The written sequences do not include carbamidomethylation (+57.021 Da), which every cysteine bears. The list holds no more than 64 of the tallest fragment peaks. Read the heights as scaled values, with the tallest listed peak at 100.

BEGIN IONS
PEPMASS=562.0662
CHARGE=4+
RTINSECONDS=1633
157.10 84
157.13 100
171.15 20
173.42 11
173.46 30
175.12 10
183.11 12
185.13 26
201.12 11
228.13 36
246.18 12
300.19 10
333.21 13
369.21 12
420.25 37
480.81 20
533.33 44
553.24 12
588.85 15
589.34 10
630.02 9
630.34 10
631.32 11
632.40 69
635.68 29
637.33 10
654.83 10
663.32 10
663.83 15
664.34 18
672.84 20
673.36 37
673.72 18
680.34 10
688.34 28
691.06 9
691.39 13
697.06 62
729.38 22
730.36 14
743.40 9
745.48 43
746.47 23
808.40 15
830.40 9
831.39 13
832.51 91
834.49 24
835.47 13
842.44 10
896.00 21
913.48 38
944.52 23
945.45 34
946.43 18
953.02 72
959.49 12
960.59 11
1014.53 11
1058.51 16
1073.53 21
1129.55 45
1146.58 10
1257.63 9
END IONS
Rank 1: GVAINTLREDTDKSIVLSSVK, probability 50% / GVAINTLREDTDKSIVISSVK, probability 50%
Mass alone cannot separate the I and L versions.
Measured neutral mass: 2244.236 Da
Marked peaks under the best match: {"b2": 157.10, "AI-CO internal": 157.13, "SI-H2O internal": 183.11, "AI internal": 185.13, "SI internal": 201.12, "b3": 228.13, "y2": 246.18, "SIV internal": 300.19, "y3": 333.21, "y4": 420.25, "y9(2+)": 480.81, "y5": 533.33, "y11(2+)": 588.85, "y6": 632.40, "y17(3+)": 635.68, "y19(3+)": 697.06, "y7": 745.48, "y8": 832.51, "y16(2+)": 896.00, "y17(2+)": 953.02}

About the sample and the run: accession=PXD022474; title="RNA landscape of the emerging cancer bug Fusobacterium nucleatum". organism=Fusobacterium nucleatum subsp. nucleatum ATCC 23726. Sample details: strain: ATCC 23726. enzyme=trypsin. Mass spectrometer Orbitrap Fusion, fragmentation HCD.